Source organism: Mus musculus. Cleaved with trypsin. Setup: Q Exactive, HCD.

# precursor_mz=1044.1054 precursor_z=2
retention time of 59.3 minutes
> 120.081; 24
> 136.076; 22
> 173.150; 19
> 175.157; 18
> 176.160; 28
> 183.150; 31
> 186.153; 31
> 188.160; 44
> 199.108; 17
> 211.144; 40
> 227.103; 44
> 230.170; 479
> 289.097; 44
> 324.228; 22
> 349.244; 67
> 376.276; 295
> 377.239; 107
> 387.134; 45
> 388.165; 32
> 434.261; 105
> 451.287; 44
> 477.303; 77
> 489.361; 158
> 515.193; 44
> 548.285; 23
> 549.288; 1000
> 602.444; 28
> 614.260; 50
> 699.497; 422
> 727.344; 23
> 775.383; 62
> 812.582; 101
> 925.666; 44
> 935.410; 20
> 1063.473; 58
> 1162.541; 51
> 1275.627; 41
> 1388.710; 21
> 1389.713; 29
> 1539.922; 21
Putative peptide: (tmt)-FGDPEC(cam)QVILPLLK(tmt)
Confidence: 99%
Monoisotopic mass: 2086.1902 Da
Precursor mass error: +2.9 ppm
Intensity explained: 91%
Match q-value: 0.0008
From protein: Trifunctional purine biosynthetic protein adenosine-3 (Gart, Q64737)
Order not fixed by the main ion series: P4-E5
Peaks accounted for: 376.276 [y1+], 489.361 [y2+], 602.444 [y3+], 699.497 [y4+], 812.582 [y5+], 925.666 [y6+], 377.239 [b1+], 434.261 [b2+], 549.288 [b3+], 775.383 [b5+], 935.410 [b6+], 1063.473 [b7+], 1162.541 [b8+], 1275.627 [b9+], 1388.710 [b10+], 349.244 [a1+], 183.150 [int. LP-CO], 199.108 [int. PE-CO], 211.144 [int. LP], 227.103 [int. PE], 289.097 [int. C(cam)Q], 324.228 [int. ILP], 387.134 [int. PEC(cam)], 388.165 [int. C(cam)QV], 515.193 [int. PEC(cam)Q], 614.260 [int. PEC(cam)QV], 727.344 [int. PEC(cam)QVI], 120.081 [immonium F], 230.170 [intact tag], 1389.713 [b10+ isotope]